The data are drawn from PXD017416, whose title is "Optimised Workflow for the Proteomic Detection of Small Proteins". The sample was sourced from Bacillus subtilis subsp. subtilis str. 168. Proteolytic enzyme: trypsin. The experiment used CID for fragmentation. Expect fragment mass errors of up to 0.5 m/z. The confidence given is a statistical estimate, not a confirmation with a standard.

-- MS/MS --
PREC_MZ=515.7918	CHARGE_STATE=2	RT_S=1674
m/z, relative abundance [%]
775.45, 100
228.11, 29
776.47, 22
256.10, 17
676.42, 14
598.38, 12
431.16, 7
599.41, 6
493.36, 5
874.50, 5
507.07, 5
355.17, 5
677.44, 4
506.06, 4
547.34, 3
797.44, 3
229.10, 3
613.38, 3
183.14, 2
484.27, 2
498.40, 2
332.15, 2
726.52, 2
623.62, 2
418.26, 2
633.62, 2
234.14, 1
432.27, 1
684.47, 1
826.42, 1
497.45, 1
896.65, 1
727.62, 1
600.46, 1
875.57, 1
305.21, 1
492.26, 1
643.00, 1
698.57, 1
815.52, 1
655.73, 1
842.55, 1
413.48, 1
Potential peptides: {"[+57.0215]-VVVEEIASK": "80%", "another sequence or form": "20%"}
Peak assignments: a2 at 228.11, y2 at 234.14, b2 at 256.10, y3 at 305.21, b3 at 355.17, b4 at 484.27, y5 at 547.34, b5 at 613.38, y6 at 676.42, y6 isotope at 677.44, b6 at 726.52, b6 isotope at 727.62, y7 at 775.45, y7 isotope at 776.47, b7 at 797.44, y8 at 874.50, y8 isotope at 875.57